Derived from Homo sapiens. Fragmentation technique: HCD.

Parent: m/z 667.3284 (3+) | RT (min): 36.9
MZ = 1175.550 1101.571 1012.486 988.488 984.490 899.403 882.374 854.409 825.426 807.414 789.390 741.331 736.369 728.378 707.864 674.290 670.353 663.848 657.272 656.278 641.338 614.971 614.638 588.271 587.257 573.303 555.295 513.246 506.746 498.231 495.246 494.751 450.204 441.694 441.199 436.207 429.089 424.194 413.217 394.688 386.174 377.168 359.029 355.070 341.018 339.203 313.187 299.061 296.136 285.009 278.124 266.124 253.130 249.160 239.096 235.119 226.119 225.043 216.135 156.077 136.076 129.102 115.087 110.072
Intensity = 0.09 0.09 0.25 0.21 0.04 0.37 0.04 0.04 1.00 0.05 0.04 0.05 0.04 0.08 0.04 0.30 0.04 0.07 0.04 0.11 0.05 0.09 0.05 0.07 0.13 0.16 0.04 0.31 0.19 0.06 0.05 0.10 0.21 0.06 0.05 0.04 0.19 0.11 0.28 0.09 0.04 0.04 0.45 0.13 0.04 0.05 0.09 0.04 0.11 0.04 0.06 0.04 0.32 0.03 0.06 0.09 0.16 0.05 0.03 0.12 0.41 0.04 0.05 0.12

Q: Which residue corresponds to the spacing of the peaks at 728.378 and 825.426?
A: The residue mass of proline (P) is 97.053, which matches the gap of 97.048.

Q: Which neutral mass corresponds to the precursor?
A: First m/z − 1.00728, then × 3: 1998.963 Da.

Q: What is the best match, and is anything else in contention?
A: SAHQYSPQLYPSKPYPH
How sure: confident
Also possible: -

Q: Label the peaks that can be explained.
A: immonium H (110.072), immonium Y (136.076), y1 (156.077), internal SK (216.135), internal PQ (226.119), y2-H2O (235.119), y2 (253.130), internal HQ (266.124), b3-H2O (278.124), b3 (296.136), internal PSK (313.187), internal PQL (339.203), b7-H2O++ (377.168), b7++ (386.174), y7++ (413.217), b4 (424.194), b8-H2O++ (441.199), b8-NH3++ (441.694), b8++ (450.204), y8++ (494.751), b9-NH3++ (498.231), b9++ (506.746), y4 (513.246), internal PSKPY (573.303), b5 (587.257), y15+++ (614.638), y15+++ 13C (614.971), y5 (641.338), b6-H2O (656.278), y11++ (663.848), internal PSKPYP (670.353), b6 (674.290), y6 (728.378), y7-H2O (807.414), y7 (825.426), b8-NH3 (882.374), b8 (899.403), a9 (984.490), y8 (988.488), b9 (1012.486), y9 (1101.571), b10 (1175.550)